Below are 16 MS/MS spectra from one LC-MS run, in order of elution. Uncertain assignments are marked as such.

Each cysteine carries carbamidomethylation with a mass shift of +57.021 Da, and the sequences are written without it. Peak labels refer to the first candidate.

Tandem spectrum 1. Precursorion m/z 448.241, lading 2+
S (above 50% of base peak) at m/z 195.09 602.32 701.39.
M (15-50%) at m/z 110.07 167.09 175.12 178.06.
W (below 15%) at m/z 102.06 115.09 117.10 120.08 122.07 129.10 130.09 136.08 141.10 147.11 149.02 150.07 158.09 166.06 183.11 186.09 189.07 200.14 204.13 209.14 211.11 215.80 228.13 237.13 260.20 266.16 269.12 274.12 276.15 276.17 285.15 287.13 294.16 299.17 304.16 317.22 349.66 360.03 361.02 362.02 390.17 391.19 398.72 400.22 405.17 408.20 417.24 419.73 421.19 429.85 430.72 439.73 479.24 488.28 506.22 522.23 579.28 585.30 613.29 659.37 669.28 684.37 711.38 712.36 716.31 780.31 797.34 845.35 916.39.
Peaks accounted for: none
Proposed peptide: none found
Measured neutral mass: 894.467 Da

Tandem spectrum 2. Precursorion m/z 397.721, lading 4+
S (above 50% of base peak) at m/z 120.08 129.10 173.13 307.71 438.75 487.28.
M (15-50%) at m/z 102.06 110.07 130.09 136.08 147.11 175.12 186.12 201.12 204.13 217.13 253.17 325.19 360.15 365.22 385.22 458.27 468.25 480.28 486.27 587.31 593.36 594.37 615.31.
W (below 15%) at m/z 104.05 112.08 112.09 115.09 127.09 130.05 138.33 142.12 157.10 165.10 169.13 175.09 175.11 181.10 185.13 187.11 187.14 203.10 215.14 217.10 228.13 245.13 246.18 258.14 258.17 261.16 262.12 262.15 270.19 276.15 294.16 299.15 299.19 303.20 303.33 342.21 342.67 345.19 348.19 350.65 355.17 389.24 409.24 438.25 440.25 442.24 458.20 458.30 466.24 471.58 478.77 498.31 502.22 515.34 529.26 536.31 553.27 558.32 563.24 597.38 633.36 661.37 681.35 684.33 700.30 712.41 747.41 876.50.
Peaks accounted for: 102.06 = immonium E, 112.09 = immonium R-NH3, 120.08 = immonium F, 127.09 = b(2)-NH3^2, 175.12 = y(1), 185.13 = internal AL, 217.13 = internal PF-CO, 245.13 = internal PF, 253.17 = b(2)-NH3, 258.17 = y(4)^2, 270.19 = b(2), 299.15 = b(5)-H2O^2, 299.19 = y(5)-NH3^2, 307.71 = y(5)^2, 325.19 = y(8)^3, 360.15 = internal PFD, 365.22 = y(6)^2, 385.22 = b(3), 438.75 = y(7)^2, 458.27 = a(4), 468.25 = b(4)-H2O, 478.77 = y(8)-NH3^2, 486.27 = b(4), 487.28 = y(8)^2, 498.31 = y(4)-NH3, 515.34 = y(4), 587.31 = a(5), 597.38 = y(5)-NH3, 615.31 = b(5), 712.41 = y(6)-NH3, 876.50 = y(7)
Proposed peptide: VR[+14.0157]DTEPFDVALRR (confidence 0.85)
Measured neutral mass: 1586.855 Da
Order not shown by the fragments: V1-R2, A10-R12

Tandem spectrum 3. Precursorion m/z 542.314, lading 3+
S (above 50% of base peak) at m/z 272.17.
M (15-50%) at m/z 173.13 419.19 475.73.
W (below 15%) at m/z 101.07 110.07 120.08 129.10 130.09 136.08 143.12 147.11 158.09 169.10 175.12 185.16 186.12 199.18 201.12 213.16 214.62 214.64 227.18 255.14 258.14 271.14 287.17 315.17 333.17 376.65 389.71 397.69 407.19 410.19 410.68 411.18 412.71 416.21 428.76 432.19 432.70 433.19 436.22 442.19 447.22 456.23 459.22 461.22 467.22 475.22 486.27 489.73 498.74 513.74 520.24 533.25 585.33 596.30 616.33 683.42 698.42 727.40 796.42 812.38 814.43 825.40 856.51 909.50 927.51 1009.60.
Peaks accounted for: 158.09 = y(1)-NH3, 173.13 = a(2), 175.12 = y(1), 185.16 = internal IV-CO, 186.12 = internal GK, 199.18 = internal II-CO, 201.12 = b(2), 213.16 = internal IV, 227.18 = internal II, 255.14 = y(2)-NH3, 258.14 = internal KE, 272.17 = y(2), 287.17 = internal TGK, 315.17 = internal GKE, 416.21 = internal TGKE, 486.27 = y(4), 585.33 = y(5), 616.33 = b(6), 698.42 = y(6), 796.42 = b(8)-H2O, 814.43 = b(8), 909.50 = b(9)-H2O, 927.51 = b(9), 1009.60 = y(9)
Proposed peptide: SITGKEPTIIVVDPR (confidence 0.90)
Measured neutral mass: 1623.920 Da
Order not shown by the fragments: S1-I2, T3-E6, P7-T8, V12-D13

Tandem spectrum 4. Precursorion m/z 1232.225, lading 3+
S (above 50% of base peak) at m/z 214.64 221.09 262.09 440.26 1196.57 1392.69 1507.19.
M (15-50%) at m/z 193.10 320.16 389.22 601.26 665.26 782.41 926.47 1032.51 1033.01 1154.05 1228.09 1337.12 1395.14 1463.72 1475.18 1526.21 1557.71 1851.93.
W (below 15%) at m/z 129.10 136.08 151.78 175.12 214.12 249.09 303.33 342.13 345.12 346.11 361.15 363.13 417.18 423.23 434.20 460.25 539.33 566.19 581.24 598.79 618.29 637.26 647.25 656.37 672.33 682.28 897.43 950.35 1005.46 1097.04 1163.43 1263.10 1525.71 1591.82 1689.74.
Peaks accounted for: none
Proposed peptide: no peptide assigned
Measured neutral mass: 3693.653 Da

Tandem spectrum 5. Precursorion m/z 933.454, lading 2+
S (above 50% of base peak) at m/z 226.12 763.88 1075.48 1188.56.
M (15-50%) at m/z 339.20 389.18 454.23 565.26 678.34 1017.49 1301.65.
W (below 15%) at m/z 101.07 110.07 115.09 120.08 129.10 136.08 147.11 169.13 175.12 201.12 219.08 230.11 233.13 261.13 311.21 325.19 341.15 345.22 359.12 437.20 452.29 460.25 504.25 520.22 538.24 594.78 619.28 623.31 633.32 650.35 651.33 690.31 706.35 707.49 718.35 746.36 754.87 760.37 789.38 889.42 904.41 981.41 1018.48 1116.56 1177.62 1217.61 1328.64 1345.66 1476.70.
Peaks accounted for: 101.07 = immonium Q, 175.12 = y(1), 233.13 = a(2), 261.13 = b(2), 325.19 = b(3)-CH4SO, 389.18 = b(3), 504.25 = y(5), 520.22 = b(4), 619.28 = y(6), 690.31 = y(7), 789.38 = y(8), 904.41 = y(9), 1017.49 = y(10), 1116.56 = y(11), 1217.61 = y(12), 1328.64 = y(13)-NH3, 1345.66 = y(13), 1476.70 = y(14)
Proposed peptide: M[+15.9949]IQMQTVLDVADNSGAR as its M+1 isotope (confidence 0.99)
Measured neutral mass: 1864.893 Da (M+1 peak)
Order not shown by the fragments: M1-I2, N13-A16

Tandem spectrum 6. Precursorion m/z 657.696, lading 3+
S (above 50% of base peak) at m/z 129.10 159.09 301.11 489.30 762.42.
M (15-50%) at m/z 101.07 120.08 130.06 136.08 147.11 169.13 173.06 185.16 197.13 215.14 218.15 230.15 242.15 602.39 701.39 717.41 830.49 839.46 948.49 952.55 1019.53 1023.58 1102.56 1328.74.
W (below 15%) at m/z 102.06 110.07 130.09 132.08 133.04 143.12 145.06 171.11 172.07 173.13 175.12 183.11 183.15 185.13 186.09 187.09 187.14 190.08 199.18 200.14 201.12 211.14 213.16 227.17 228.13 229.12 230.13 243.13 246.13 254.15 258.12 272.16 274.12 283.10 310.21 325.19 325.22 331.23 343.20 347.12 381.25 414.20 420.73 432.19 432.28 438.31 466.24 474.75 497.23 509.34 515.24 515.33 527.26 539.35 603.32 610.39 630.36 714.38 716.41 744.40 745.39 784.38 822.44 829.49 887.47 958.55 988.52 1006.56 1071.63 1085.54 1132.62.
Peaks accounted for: 101.07 = immonium Q, 129.10 = y(1)-H2O, 130.09 = y(1)-NH3, 133.04 = immonium C(cam), 143.12 = internal IG-CO, 145.06 = a(2), 147.11 = y(1), 159.09 = immonium W, 169.13 = internal PV-CO, 171.11 = internal IG, 173.06 = b(2), 185.13 = internal IA, 185.16 = internal VI-CO, 186.09 = internal GQ, 187.14 = internal IT-CO, 197.13 = internal PV, 200.14 = y(2)-H2O, 201.12 = y(2)-NH3, 213.16 = internal VI, 215.14 = internal IT, 218.15 = y(2), 230.13 = internal AW-CO, 230.15 = internal TK, 242.15 = internal QI, 246.13 = internal CI-CO, 254.15 = internal IGT-H2O, 258.12 = internal AW, 272.16 = internal IGT, 274.12 = internal CI, 283.10 = b(3)-H2O, 301.11 = b(3), 310.21 = internal PVI, 325.19 = internal QIT-H2O, 325.22 = internal KPV, 331.23 = y(3), 343.20 = internal QIT, 347.12 = internal WC, 381.25 = internal PVIA, 414.20 = b(4), 432.19 = internal CIGT, 432.28 = y(4), 438.31 = internal KPVI, 466.24 = y(8)-NH3^2, 474.75 = y(8)^2, 489.30 = y(5), 497.23 = b(5)-H2O, 515.24 = b(5), 602.39 = y(6), 744.40 = y(7)-H2O, 745.39 = y(7)-NH3, 762.42 = y(7), 839.46 = b(8), 948.49 = y(8), 952.55 = b(9), 1006.56 = b(10)-NH3, 1019.53 = y(9), 1023.58 = b(10), 1132.62 = y(10), 1328.74 = y(12)
Proposed peptide: N[+0.9840]GQITKPVIAWCIGTIAK (confidence 0.95)
Measured neutral mass: 1970.066 Da
Order not shown by the fragments: N1-G2, P7-V8

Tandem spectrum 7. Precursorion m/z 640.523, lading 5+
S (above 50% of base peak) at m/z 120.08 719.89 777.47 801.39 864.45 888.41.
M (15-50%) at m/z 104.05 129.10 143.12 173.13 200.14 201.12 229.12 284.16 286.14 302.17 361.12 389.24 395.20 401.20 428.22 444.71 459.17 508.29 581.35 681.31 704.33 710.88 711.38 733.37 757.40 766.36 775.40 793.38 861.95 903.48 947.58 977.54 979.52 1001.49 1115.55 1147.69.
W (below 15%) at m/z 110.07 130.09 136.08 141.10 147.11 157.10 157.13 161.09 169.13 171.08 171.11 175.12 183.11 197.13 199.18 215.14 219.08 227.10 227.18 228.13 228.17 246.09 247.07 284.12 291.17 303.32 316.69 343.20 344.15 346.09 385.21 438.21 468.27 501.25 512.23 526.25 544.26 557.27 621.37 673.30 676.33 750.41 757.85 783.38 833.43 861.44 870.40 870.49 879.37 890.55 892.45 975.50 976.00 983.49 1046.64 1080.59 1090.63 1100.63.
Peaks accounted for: 104.05 = immonium M, 110.07 = immonium H, 120.08 = immonium F, 129.10 = y(1)-H2O, 130.09 = y(1)-NH3, 147.11 = y(1), 228.17 = b(2), 284.12 = internal PEG, 286.14 = internal DLG, 291.17 = y(3), 343.20 = b(3), 361.12 = internal DMN, 401.20 = y(7)^2, 428.22 = y(4), 438.21 = internal VHSN, 444.71 = y(8)^2, 501.25 = y(9)^2, 512.23 = internal PEGID, 557.27 = y(5), 681.31 = y(12)^2, 704.33 = y(6), 710.88 = b(13)-H2O^2, 711.38 = b(13)-H2O^2 isotope, 719.89 = b(13)^2, 757.85 = y(14)-NH3^2, 766.36 = y(14)^2, 775.40 = b(7), 783.38 = y(7)-H2O, 801.39 = y(7), 861.44 = b(16)^2, 861.95 = b(16)^2 isotope, 870.40 = y(8)-H2O, 888.41 = y(8), 975.50 = b(18)^2, 976.00 = b(18)^2 isotope, 983.49 = y(9)-H2O, 1100.63 = b(10), 1115.55 = y(10)
Proposed peptide: VKDLGFDLLVHSNPEGIDMNISPFEHGSK as its M+3 isotope (confidence 0.99)
Measured neutral mass: 3197.579 Da (M+3 peak)
Order not shown by the fragments: V1-K2, L4-D7, L8-V10, H11-N13, P14-E15, G27-S28

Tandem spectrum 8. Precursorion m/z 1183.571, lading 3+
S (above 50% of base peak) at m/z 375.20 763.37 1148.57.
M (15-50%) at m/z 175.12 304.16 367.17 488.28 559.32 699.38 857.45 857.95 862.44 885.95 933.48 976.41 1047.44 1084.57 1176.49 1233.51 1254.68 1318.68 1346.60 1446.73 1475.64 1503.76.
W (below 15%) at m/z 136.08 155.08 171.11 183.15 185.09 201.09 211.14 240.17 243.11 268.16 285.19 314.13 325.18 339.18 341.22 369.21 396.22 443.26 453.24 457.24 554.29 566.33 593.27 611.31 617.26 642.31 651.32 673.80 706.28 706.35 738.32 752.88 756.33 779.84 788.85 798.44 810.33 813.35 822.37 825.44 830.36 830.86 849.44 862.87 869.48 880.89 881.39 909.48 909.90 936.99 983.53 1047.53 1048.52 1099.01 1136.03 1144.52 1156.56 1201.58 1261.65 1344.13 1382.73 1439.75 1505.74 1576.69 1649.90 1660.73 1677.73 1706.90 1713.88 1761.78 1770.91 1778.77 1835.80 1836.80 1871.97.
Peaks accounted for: none
Proposed peptide: unknown
Measured neutral mass: 3547.691 Da

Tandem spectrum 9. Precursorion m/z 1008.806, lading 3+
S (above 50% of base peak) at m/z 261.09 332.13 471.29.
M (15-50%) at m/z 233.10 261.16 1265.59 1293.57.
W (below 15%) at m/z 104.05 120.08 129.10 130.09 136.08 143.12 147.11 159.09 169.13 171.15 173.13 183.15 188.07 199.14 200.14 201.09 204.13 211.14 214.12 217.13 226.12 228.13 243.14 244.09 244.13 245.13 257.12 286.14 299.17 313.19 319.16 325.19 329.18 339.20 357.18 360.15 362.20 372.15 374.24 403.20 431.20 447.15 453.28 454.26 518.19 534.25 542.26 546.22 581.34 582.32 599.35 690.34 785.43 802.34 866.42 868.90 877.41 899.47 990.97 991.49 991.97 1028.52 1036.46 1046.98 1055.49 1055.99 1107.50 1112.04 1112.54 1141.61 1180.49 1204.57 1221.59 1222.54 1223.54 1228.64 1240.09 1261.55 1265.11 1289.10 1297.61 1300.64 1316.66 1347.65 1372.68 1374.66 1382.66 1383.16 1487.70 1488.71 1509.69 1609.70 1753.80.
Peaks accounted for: 104.05 = immonium M, 120.08 = immonium F, 129.10 = y(1)-H2O, 130.09 = y(1)-NH3, 147.11 = y(1), 159.09 = immonium W, 183.15 = internal LP-CO, 200.14 = internal IN-CO, 201.09 = internal EA, 211.14 = internal LP, 226.12 = internal QP, 228.13 = internal IN, 233.10 = a(2), 243.14 = y(2)-H2O, 244.09 = internal EN, 244.13 = y(2)-NH3, 257.12 = internal AGQ, 261.09 = b(2), 261.16 = y(2), 286.14 = internal AVD, 299.17 = internal GQI, 325.19 = internal PIN, 332.13 = b(3), 339.20 = internal QPI, 357.18 = internal IEN, 360.15 = internal PFD, 372.15 = internal DAGQ, 374.24 = y(3), 403.20 = a(4), 431.20 = b(4), 453.28 = y(4)-H2O, 454.26 = y(4)-NH3, 471.29 = y(4), 546.22 = b(5), 582.32 = y(5)-NH3, 599.35 = y(5), 785.43 = y(6), 802.34 = b(8), 866.42 = y(15)^2, 899.47 = y(7), 1028.52 = y(8), 1046.98 = y(19)-NH3^2, 1055.49 = y(19)^2, 1055.99 = y(19)^2 isotope, 1112.04 = y(20)^2, 1112.54 = y(20)^2 isotope, 1180.49 = b(12), 1204.57 = y(22)^2, 1228.64 = y(10), 1240.09 = y(23)^2, 1265.59 = a(13), 1289.10 = y(24)-NH3^2, 1293.57 = b(13), 1297.61 = y(24)^2, 1372.68 = y(12), 1382.66 = y(26)^2, 1383.16 = y(26)^2 isotope, 1487.70 = y(13), 1488.71 = y(13) isotope
Proposed peptide: MEAVDAGQIEGGLPFDGSSIENWQPINK plus a sodium ion in place of a proton (+21.982 Da), site not determined (confidence 0.90)
Measured neutral mass: 3023.396 Da

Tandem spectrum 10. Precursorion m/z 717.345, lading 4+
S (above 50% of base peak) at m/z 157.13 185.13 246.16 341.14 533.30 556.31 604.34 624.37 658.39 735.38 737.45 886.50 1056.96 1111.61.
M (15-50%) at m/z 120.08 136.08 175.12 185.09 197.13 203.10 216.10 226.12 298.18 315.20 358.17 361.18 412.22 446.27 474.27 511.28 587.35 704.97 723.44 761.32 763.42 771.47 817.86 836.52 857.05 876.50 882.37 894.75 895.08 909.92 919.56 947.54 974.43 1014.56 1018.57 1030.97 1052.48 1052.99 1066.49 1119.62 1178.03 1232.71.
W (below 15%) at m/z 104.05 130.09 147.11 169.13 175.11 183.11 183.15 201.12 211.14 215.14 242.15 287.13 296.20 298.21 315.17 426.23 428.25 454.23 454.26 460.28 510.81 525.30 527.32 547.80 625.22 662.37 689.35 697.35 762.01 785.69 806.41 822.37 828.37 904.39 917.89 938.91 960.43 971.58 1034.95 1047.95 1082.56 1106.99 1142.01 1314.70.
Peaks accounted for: 104.05 = immonium M, 120.08 = immonium F, 136.08 = immonium Y, 157.13 = a(2), 175.12 = y(1), 185.13 = b(2), 216.10 = internal ASG, 242.15 = internal AAV, 287.13 = internal SQA, 298.21 = b(3), 358.17 = internal SQAA, 446.27 = y(4), 533.30 = y(5), 604.34 = y(6), 735.38 = y(7), 806.41 = y(8), 1047.95 = y(19)-H2O^2, 1056.96 = y(19)^2, 1142.01 = y(21)^2, 1314.70 = b(13)-NH3
Proposed peptide: LAISQAAVPFIYGNYGDQNAMASGITR with a potassium ion in place of a proton (+37.956 Da) (unlocalised) (confidence 0.35); else LAISQAAVPFIYGNYGDQNAMASGLTR with a potassium ion in place of a proton (+37.956 Da); the site is not settled (confidence 0.05)
The sequence fits with Ile and with Leu.
Measured neutral mass: 2865.351 Da

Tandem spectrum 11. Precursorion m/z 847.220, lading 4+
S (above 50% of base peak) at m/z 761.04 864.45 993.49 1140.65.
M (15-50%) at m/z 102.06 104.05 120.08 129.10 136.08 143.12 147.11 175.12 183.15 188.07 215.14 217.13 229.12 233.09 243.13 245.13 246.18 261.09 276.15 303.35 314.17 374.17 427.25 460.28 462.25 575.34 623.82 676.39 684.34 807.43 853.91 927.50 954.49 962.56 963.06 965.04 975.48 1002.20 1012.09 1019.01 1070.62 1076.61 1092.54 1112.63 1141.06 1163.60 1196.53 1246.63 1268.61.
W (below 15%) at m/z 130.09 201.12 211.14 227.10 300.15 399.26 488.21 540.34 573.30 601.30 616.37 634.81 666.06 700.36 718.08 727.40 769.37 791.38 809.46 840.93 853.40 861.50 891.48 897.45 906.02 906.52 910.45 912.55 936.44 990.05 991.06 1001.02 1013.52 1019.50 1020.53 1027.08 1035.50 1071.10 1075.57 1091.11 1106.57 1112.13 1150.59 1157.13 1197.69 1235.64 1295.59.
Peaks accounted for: 102.06 = immonium E, 104.05 = immonium M, 120.08 = immonium F, 129.10 = y(1)-H2O, 130.09 = y(1)-NH3, 147.11 = y(1), 201.12 = internal IS, 215.14 = a(2), 217.13 = internal PF-CO, 229.12 = internal VE, 233.09 = internal MT, 243.13 = b(2), 245.13 = internal PF, 246.18 = y(2), 300.15 = internal DAL, 314.17 = b(3), 399.26 = a(4), 427.25 = b(4), 462.25 = y(4), 540.34 = b(5), 573.30 = y(11)-H2O^2, 575.34 = y(5), 676.39 = y(6), 718.08 = b(19)^3, 807.43 = y(7), 861.50 = b(15)-H2O^2, 864.45 = y(8), 906.02 = b(16)^2, 906.52 = b(16)^2 isotope, 912.55 = b(8), 962.56 = b(17)^2, 963.06 = b(17)^2 isotope, 975.48 = y(9)-H2O, 993.49 = y(9), 1012.09 = b(18)^2, 1076.61 = b(19)^2, 1106.57 = y(10), 1112.13 = b(20)^2, 1112.63 = b(20)^2 isotope, 1140.65 = b(21)^2, 1163.60 = y(11)
Proposed peptide: IEAIIKPFKLEDVKDALVEAGIEGMTISEVK (confidence 0.90)
Measured neutral mass: 3384.851 Da
Order not shown by the fragments: I1-E2, K6-F8, K9-A16, S28-E29

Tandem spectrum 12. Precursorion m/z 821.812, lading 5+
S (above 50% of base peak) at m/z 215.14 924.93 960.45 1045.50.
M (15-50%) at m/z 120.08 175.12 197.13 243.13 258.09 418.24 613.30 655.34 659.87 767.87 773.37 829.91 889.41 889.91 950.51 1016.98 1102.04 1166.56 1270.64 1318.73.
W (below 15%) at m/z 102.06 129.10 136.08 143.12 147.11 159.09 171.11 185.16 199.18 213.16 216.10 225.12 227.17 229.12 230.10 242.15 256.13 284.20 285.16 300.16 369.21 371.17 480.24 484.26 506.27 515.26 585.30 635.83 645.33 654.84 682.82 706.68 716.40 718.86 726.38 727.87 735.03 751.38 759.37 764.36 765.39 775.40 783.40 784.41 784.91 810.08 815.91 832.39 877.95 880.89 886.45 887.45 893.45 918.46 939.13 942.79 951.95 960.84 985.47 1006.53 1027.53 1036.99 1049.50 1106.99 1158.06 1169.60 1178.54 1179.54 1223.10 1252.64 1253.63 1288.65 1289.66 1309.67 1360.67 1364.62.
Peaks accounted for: 102.06 = a(1), 136.08 = immonium Y, 143.12 = internal LG-CO, 159.09 = immonium W, 171.11 = internal LG, 175.12 = y(1), 199.18 = internal IL-CO, 215.14 = a(2), 225.12 = b(2)-H2O, 227.17 = internal IL, 230.10 = internal PC-CO, 242.15 = internal GLA, 243.13 = b(2), 256.13 = internal GPT, 258.09 = internal PC, 284.20 = internal IGL, 300.16 = b(3), 369.21 = internal LGPT, 371.17 = internal PCI, 418.24 = y(3), 480.24 = b(5)-H2O, 484.26 = internal PCIL, 515.26 = y(4)-H2O, 585.30 = b(10)-H2O^2, 613.30 = internal PCILE, 635.83 = b(11)-H2O^2, 682.82 = y(10)^2, 735.03 = y(19)^3, 764.36 = b(13)-H2O^2, 767.87 = y(12)^2, 773.37 = b(13)^2, 829.91 = b(14)^2, 832.39 = y(13)^2, 880.89 = y(14)-NH3^2, 889.41 = y(14)^2, 889.91 = y(14)^2 isotope, 893.45 = b(8)-H2O, 918.46 = y(7), 924.93 = y(15)^2, 939.13 = y(24)^3, 960.45 = y(16)^2, 1006.53 = b(9)-H2O, 1016.98 = y(17)^2, 1036.99 = y(18)-NH3^2, 1045.50 = y(18)^2, 1049.50 = y(8), 1102.04 = y(19)^2, 1158.06 = y(20)-NH3^2, 1166.56 = y(20)^2, 1169.60 = b(10)-H2O, 1178.54 = y(9), 1179.54 = y(9) isotope, 1223.10 = y(21)^2, 1270.64 = b(11)-H2O, 1288.65 = b(11), 1289.66 = b(11) isotope, 1364.62 = y(10)
Proposed peptide: ELGPTYIHLYTPCILEIGLAANEGLWEMKEQDKDR as its M+2 isotope (confidence 0.99)
Measured neutral mass: 4104.024 Da (M+2 peak)
Order not shown by the fragments: E1-L2, P4-T11, P12-C13, G24-L25, K29-D32, K33-D34

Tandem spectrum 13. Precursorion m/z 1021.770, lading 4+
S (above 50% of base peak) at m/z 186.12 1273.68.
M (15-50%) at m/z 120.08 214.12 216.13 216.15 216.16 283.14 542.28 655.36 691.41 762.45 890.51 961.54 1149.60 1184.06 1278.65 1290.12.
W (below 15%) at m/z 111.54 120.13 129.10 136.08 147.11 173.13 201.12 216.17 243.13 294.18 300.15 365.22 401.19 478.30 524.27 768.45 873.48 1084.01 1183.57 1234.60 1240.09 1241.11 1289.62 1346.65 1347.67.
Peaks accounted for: 120.08 = immonium F, 129.10 = y(1)-H2O, 136.08 = immonium Y, 147.11 = y(1), 173.13 = internal SI-CO, 186.12 = a(2), 201.12 = internal SI, 214.12 = b(2), 243.13 = internal IE, 283.14 = b(3)-H2O, 294.18 = y(2), 300.15 = internal IEG, 365.22 = y(3), 401.19 = internal P[+15.9949]GVM, 478.30 = y(4), 691.41 = y(7), 762.45 = y(8), 873.48 = y(9)-NH3, 890.51 = y(9), 961.54 = y(10), 1149.60 = y(12), 1278.65 = y(13), 1290.12 = b(23)^2, 1346.65 = b(24)^2
Proposed peptide: NVSISEPIFQGHFPDHPIYP[+15.9949]GVMIIEGMAQAGGVLAFK as its M+1 isotope (confidence 0.40); else NVSISEPIFQGHFPDHPIYPGVM[+15.9949]IIEGMAQAGGVLAFK as its M+1 isotope (confidence 0.30)
The site of the modification is ambiguous.
Measured neutral mass: 4083.051 Da (M+1 peak)

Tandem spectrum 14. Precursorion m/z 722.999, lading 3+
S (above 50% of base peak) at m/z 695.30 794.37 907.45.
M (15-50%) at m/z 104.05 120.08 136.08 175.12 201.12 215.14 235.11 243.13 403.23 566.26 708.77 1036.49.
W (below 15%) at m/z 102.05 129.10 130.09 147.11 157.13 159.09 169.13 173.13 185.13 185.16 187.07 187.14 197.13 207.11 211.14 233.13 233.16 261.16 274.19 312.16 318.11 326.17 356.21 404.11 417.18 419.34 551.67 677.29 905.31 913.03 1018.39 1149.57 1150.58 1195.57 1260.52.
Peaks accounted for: 102.05 = immonium E, 104.05 = immonium M, 175.12 = y(1), 187.07 = b(2), 215.14 = internal EL-CO, 243.13 = internal EL, 274.19 = y(2), 318.11 = b(3), 356.21 = internal ELL, 403.23 = y(3), 417.18 = b(4), 566.26 = y(4), 677.29 = y(5)-H2O, 695.30 = y(5), 794.37 = y(6), 905.31 = b(8), 907.45 = y(7), 1018.39 = b(9), 1036.49 = y(8), 1149.57 = y(9), 1150.58 = y(9) isotope, 1260.52 = b(11)
Proposed peptide: ADMVDDEELLELVEM[+31.9898]EVR (confidence 0.90)
Measured neutral mass: 2165.975 Da
Order not shown by the fragments: A1-D2, D5-E8

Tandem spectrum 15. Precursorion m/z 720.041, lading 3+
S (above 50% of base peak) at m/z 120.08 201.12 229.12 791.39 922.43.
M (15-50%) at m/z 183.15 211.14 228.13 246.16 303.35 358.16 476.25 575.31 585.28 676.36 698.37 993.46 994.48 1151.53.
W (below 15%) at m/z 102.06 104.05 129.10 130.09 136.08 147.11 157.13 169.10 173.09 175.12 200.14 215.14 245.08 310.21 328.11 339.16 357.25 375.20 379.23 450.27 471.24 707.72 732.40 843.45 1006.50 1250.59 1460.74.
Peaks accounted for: 102.06 = immonium E, 104.05 = immonium M, 175.12 = y(1), 183.15 = internal LP-CO, 200.14 = internal IN-CO, 201.12 = a(2), 211.14 = internal LP, 228.13 = internal IN, 229.12 = b(2), 246.16 = y(2), 310.21 = internal PLV, 358.16 = b(3), 375.20 = y(3), 471.24 = b(4), 476.25 = y(4), 575.31 = y(5), 585.28 = b(5), 676.36 = y(6), 698.37 = b(6), 791.39 = y(7), 922.43 = y(8), 993.46 = y(9), 1151.53 = y(11), 1460.74 = y(14)
Proposed peptide: DIT[+27.9949]INLPLVSAAMDTVTEAR (confidence 0.90)
Measured neutral mass: 2157.101 Da
Order not shown by the fragments: D1-I2, P7-V9, S10-A11

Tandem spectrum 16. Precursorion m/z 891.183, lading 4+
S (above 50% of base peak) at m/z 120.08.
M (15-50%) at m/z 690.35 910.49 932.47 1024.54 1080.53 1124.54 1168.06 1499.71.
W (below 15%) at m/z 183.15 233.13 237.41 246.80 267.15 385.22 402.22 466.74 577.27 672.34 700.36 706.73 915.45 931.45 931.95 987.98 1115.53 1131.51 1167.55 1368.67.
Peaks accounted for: 120.08 = immonium F, 233.13 = a(2), 267.15 = y(2)-NH3, 385.22 = y(3), 577.27 = b(5), 672.34 = b(6)-H2O, 690.35 = b(6), 700.36 = y(6), 910.49 = y(8), 915.45 = b(8)-NH3, 931.45 = y(16)^2, 931.95 = y(16)^2 isotope, 932.47 = b(8), 987.98 = y(17)^2, 1024.54 = y(9), 1080.53 = y(19)^2, 1115.53 = y(20)-NH3^2, 1167.55 = y(21)^2, 1168.06 = y(21)^2 isotope, 1368.67 = y(12), 1499.71 = y(13)
Proposed peptide: M[+15.9949]ITNTILEFFSSGQLSQFMDQTNPLSEVTHK as its M+2 isotope (confidence 0.90)
Measured neutral mass: 3560.703 Da (M+2 peak)
Order not shown by the fragments: M1-T5, L7-E8, G13-Q14, S16-F18, D20-T22, P24-L25, S26-V28, T29-K31

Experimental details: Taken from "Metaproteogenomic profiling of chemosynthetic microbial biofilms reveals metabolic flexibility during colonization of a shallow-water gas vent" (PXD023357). Sample details: organism: microbial mat metagenome (Epsilon- and Gammaproteobacteria); material: filamentous microbial biofilm; setting: shallow-water marine gas vent, about 3 m depth; extract: total protein, Laemmli buffer and urea, in-gel trypsin digest; method: label-free nanoLC-MS/MS, C18, Q Exactive HF, data-dependent acquisition. Protease: trypsin.